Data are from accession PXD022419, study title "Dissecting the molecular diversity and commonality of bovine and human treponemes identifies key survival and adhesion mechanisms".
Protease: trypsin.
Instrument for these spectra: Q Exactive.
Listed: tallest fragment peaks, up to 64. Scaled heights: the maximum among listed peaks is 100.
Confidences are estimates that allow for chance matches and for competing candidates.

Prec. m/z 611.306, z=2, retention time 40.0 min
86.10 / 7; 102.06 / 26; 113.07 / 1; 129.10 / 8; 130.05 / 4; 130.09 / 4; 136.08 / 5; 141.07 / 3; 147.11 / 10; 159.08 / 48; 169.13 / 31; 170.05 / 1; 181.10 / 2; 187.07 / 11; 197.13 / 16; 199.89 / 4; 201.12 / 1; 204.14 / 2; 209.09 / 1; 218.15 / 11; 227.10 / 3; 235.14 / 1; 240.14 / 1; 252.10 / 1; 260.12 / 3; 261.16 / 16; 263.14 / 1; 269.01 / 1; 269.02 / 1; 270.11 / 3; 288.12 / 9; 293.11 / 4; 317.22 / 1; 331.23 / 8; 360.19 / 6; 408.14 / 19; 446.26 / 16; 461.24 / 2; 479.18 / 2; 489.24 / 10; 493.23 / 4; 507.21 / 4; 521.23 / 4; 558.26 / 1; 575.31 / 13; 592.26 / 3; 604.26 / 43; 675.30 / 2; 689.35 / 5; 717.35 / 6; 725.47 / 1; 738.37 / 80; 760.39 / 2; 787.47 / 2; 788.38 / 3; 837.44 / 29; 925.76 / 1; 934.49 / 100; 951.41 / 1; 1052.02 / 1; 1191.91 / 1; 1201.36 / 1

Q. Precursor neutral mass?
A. Result 1220.597 Da; calc: (m/z − 1.00728) × 2.

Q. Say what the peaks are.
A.
m/z 86.10: Imm-L/I
m/z 102.06: Imm-E
m/z 129.10: y1-H2O
m/z 130.09: y1-NH3
m/z 136.08: Imm-Y
m/z 141.07: b2-H2O
m/z 147.11: y1
m/z 159.08: b2
m/z 169.13: internal PV-CO
m/z 187.07: internal GE
m/z 197.13: internal PV
m/z 201.12: y2-NH3
m/z 209.09: internal EP-H2O
m/z 218.15: y2
m/z 227.10: internal EP
m/z 235.14: internal VY-CO
m/z 260.12: a3
m/z 263.14: internal VY
m/z 270.11: b3-H2O
m/z 288.12: b3
m/z 293.11: internal YE
m/z 331.23: y3
m/z 360.19: internal PVY
m/z 408.14: internal YED
m/z 446.26: y4
m/z 489.24: internal EPVY
m/z 507.21: internal VYED
m/z 521.23: internal YEDI
m/z 575.31: y5
m/z 604.26: internal PVYED
m/z 717.35: internal PVYEDI
m/z 738.37: y6
m/z 837.44: y7
m/z 934.49: y8

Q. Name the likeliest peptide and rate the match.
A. TGEPVYEDIAK
Estimated confidence: 0.99